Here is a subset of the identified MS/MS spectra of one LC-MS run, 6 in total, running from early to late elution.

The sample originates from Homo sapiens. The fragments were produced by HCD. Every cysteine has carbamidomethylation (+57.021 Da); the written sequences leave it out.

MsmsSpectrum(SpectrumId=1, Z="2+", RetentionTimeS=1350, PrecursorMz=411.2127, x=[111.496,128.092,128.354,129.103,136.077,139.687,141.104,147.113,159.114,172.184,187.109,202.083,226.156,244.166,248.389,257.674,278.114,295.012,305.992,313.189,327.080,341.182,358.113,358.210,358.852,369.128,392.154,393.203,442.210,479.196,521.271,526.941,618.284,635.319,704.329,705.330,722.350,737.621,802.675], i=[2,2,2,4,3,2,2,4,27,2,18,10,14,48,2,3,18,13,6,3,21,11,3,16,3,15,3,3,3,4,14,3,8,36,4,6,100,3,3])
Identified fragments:
| m/z | ion |
|---|---|
| 147.113 | y(1) |
| 244.166 | y(2) |
| 358.210 | y(3) |
| 521.271 | y(4) |
| 635.319 | y(5) |
| 722.350 | y(6) |
| 187.109 | b(2) |
| 129.103 | y(1)-H2O |
| 226.156 | y(2)-H2O |
| 341.182 | y(3)-NH3 |
| 159.114 | a(2) |
| 202.083 | SN internal |
| 278.114 | NY internal |
| 136.077 | imm. Y |
What it could be: {"VSNYNPK": "firm"}
Monoisotopic mass: 820.4079 Da; Neutral mass: 820.411 Da; Order taken from the database: none

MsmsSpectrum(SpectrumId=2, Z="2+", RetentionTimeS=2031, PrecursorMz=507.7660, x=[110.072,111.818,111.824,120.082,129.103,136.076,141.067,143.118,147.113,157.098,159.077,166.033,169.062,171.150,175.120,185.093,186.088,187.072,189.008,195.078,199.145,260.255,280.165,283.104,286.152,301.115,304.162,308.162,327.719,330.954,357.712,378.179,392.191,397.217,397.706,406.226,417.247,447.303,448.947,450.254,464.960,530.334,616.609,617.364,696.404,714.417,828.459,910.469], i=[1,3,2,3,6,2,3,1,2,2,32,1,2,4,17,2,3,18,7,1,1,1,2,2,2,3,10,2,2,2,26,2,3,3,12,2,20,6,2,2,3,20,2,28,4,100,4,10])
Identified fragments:
| m/z | ion |
|---|---|
| 175.120 | y(1) |
| 304.162 | y(2) |
| 417.247 | y(3) |
| 530.334 | y(4) |
| 617.364 | y(5) |
| 714.417 | y(6) |
| 357.712 | y(6)++ |
| 828.459 | y(7) |
| 450.254 | y(8)++ |
| 187.072 | b(2) |
| 301.115 | b(3) |
| 286.152 | y(2)-H2O |
| 696.404 | y(6)-H2O |
| 169.062 | b(2)-H2O |
| 283.104 | b(3)-H2O |
| 159.077 | a(2) |
| 157.098 | PS-CO internal |
| 185.093 | PS internal |
| 186.088 | AN internal |
What it could be: {"N[Deamidated]ANPSLLER": "firm"}
Monoisotopic mass: 1013.5142 Da; Neutral mass: 1013.517 Da; Order taken from the database: none

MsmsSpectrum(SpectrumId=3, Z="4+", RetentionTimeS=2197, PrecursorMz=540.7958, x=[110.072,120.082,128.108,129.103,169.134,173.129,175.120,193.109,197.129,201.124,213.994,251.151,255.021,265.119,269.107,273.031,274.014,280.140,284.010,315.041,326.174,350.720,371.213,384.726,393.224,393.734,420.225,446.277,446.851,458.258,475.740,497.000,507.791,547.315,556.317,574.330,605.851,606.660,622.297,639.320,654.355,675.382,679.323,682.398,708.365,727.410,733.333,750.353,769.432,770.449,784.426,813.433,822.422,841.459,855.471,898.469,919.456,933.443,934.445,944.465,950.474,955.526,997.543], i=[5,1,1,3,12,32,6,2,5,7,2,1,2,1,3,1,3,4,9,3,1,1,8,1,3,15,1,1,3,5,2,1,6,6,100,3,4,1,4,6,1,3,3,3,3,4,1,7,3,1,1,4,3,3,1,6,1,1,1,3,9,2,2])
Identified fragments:
| m/z | ion |
|---|---|
| 175.120 | y(1) |
| 446.277 | y(4) |
| 393.734 | y(7)++ |
| 458.258 | y(8)++ |
| 507.791 | y(9)++ |
| 556.317 | y(10)++ |
| 371.213 | y(10)+++ |
| 605.851 | y(11)++ |
| 606.660 | y(16)+++ |
| 201.124 | b(2) |
| 708.365 | b(7) |
| 822.422 | b(8) |
| 950.474 | b(9) |
| 475.740 | b(9)++ |
| 682.398 | y(6)-NH3 |
| 769.432 | y(7)-NH3 |
| 384.726 | y(7)-H2O++ |
| 997.543 | y(9)-NH3 |
| 547.315 | y(10)-H2O++ |
| 933.443 | b(9)-NH3 |
| 173.129 | a(2) |
| 169.134 | VP-CO internal |
| 197.129 | VP internal |
| 251.151 | HL internal |
| 280.140 | AAH internal |
| 326.174 | PVE internal |
| 393.224 | IAAH internal |
| 110.072 | imm. H |
| 934.445 | b(9)-NH3 13C |
What it could be: {"SIAAHLDNQVPVESPRAISR": "firm"}
Monoisotopic mass: 2159.1447 Da; Neutral mass: 2159.154 Da; Order taken from the database: S1-I2, H5-D7, S14-R16, A17-S19

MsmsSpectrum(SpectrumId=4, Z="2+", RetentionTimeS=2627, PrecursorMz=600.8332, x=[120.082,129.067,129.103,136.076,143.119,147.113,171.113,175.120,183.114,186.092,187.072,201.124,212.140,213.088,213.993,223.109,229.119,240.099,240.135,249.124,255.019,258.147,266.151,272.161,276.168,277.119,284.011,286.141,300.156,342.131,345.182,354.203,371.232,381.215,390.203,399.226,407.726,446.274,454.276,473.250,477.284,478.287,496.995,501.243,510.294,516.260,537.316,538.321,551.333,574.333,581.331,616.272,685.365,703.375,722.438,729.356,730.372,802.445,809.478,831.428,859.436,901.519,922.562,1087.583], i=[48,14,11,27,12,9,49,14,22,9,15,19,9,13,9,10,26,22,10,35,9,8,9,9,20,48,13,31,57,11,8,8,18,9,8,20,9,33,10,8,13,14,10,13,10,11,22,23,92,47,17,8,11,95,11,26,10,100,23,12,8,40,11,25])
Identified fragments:
| m/z | ion |
|---|---|
| 175.120 | y(1) |
| 276.168 | y(2) |
| 446.274 | y(4) |
| 574.333 | y(5) |
| 703.375 | y(6) |
| 802.445 | y(7) |
| 901.519 | y(8) |
| 1087.583 | y(10) |
| 171.113 | b(2) |
| 300.156 | b(3) |
| 399.226 | b(4) |
| 685.365 | y(6)-H2O |
| 381.215 | b(4)-H2O |
| 143.119 | a(2) |
| 272.161 | a(3) |
| 371.232 | a(4) |
| 286.141 | GEV internal |
What it could be: {"LGEVVEQGITR": "firm"}
Monoisotopic mass: 1199.6510 Da; Neutral mass: 1199.652 Da; Order taken from the database: G8-I9

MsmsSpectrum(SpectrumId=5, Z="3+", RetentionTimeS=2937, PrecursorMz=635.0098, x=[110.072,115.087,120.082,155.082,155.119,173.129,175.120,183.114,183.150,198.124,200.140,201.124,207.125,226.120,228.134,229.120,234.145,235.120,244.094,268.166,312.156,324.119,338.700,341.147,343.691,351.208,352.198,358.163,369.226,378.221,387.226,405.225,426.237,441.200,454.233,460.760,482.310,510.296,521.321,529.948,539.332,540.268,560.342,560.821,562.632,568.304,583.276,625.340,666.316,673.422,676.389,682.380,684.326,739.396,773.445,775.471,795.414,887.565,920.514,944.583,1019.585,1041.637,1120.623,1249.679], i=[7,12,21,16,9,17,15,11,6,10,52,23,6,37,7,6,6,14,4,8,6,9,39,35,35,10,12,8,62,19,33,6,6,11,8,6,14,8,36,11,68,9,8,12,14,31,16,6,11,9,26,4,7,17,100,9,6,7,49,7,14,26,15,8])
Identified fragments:
| m/z | ion |
|---|---|
| 175.120 | y(1) |
| 369.226 | y(3) |
| 482.310 | y(4) |
| 539.332 | y(5) |
| 676.389 | y(6) |
| 338.700 | y(6)++ |
| 773.445 | y(7) |
| 387.226 | y(7)++ |
| 920.514 | y(8) |
| 460.760 | y(8)++ |
| 1019.585 | y(9) |
| 510.296 | y(9)++ |
| 1120.623 | y(10) |
| 560.821 | y(10)++ |
| 1249.679 | y(11) |
| 625.340 | y(11)++ |
| 739.396 | y(13)++ |
| 568.304 | y(15)+++ |
| 201.124 | b(2) |
| 426.237 | b(4) |
| 352.198 | y(3)-NH3 |
| 183.114 | b(2)-H2O |
| 173.129 | a(2) |
| 198.124 | PQ-CO internal |
| 207.125 | PH-CO internal |
| 226.120 | PQ internal |
| 229.120 | DL internal |
| 235.120 | PH internal |
| 244.094 | QD internal |
| 268.166 | GLP internal |
| 341.147 | PQD internal |
| 358.163 | DLE internal |
| 405.225 | PHGL internal |
| 454.233 | PQDL internal |
| 583.276 | PQDLE internal |
| 684.326 | PQDLET internal |
| 110.072 | imm. H |
| 120.082 | imm. F |
What it could be: {"ISPQDLETVFPHGLPPR": "firm"}
Monoisotopic mass: 1901.9999 Da; Neutral mass: 1902.008 Da; Order taken from the database: I1-S2, P3-Q4, D5-L6

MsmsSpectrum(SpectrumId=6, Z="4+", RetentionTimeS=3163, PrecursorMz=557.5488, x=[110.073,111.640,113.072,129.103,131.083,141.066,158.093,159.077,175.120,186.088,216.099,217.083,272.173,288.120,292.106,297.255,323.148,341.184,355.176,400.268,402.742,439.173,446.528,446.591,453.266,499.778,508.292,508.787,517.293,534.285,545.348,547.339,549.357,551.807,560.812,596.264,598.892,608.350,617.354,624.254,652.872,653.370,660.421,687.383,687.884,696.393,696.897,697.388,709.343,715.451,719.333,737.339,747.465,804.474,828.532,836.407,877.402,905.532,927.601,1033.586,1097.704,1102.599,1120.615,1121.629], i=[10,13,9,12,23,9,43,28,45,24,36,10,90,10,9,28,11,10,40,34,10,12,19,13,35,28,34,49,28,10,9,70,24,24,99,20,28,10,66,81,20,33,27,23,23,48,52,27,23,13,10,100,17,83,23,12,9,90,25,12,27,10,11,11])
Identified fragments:
| m/z | ion |
|---|---|
| 175.120 | y(1) |
| 272.173 | y(2) |
| 400.268 | y(3) |
| 547.339 | y(4) |
| 660.421 | y(5) |
| 804.474 | y(7) |
| 402.742 | y(7)++ |
| 905.532 | y(8) |
| 453.266 | y(8)++ |
| 1033.586 | y(9) |
| 517.293 | y(9)++ |
| 1120.615 | y(10) |
| 560.812 | y(10)++ |
| 617.354 | y(11)++ |
| 652.872 | y(12)++ |
| 696.393 | y(13)++ |
| 439.173 | b(3) |
| 624.254 | b(6) |
| 737.339 | b(7) |
| 836.407 | b(8) |
| 158.093 | y(1)-NH3 |
| 508.292 | y(9)-H2O++ |
| 508.787 | y(9)-NH3++ |
| 1102.599 | y(10)-H2O |
| 551.807 | y(10)-H2O++ |
| 608.350 | y(11)-H2O++ |
| 687.383 | y(13)-H2O++ |
| 687.884 | y(13)-NH3++ |
| 719.333 | b(7)-H2O |
| 596.264 | a(6) |
| 709.343 | a(7) |
| 131.083 | SA-CO internal |
| 141.066 | SA-H2O internal |
| 159.077 | SA internal |
| 186.088 | GGA internal |
| 216.099 | SQ internal |
| 323.148 | HGGA internal |
| 110.073 | imm. H |
| 696.897 | y(13)++ 13C |
What it could be: {"DWHGGAIVSALSQTGSLFKPR": "firm"}
Monoisotopic mass: 2226.1546 Da; Neutral mass: 2226.166 Da; Order taken from the database: D1-H3, G4-A6, G15-S16